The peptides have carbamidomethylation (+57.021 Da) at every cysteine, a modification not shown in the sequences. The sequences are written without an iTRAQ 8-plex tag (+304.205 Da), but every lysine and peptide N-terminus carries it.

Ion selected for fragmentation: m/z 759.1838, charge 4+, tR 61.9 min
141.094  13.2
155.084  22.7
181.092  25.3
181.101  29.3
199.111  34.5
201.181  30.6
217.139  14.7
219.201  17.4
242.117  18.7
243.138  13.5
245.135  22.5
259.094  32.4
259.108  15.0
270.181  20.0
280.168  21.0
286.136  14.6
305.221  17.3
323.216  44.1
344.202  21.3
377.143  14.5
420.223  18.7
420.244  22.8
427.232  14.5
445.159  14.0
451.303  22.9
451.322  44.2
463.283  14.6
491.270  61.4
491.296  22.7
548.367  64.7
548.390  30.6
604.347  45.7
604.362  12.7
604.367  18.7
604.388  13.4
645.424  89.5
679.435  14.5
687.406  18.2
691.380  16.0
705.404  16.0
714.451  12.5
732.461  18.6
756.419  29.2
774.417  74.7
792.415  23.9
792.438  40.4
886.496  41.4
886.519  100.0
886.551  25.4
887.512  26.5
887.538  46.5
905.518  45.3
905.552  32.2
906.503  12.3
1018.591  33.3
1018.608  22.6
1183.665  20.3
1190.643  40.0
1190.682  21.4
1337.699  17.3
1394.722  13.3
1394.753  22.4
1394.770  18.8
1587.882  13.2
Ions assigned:
y(1)	451.322
y(2)	548.367
y(3)	645.424
y(3)(2+)	323.216
y(4)	732.461
y(6)	886.519
b(1)	420.244
b(2)	491.270
b(3)	604.362
b(4)	705.404
b(5)	792.438
b(6)	905.518
b(7)	1018.608
b(9)	1190.643
b(10)	1337.699
b(11)	1394.753
y(4)-H2O	714.451
b(4)-H2O	687.406
b(5)-H2O	774.417
b(6)-H2O	887.512
a(2)	463.283
internal GVL	270.181
internal VLM	344.202
internal GDFG	377.143
Potential peptides:
1) DALTSLLGDFGVLMIPTVPGSPPK (firm, 99%)
Modified residues: only the fixed ones
Chemical formula: C125[13C]14H229N31[15N]2O39S
Calculated monoisotopic mass: 3032.7082 Da
Cleavages seen: 15 of 23
Protein: Amidase (Ahy_B09g096594, A0A444XLJ1)
Residues: 345-368
Taxon: Arachis hypogaea
Stretches of unproven order: G8-D9, V12-V18, P19-G20

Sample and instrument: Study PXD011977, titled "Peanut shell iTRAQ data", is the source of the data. The sample is from Arachis hypogaea. Sample conditions: run type: fraction series; material: shell; extract: high-pH reversed-phase peptide fraction; itraq channels: mixed treatment conditions. The peptides come from proteins digested with trypsin. Spectrometer: TripleTOF 5600.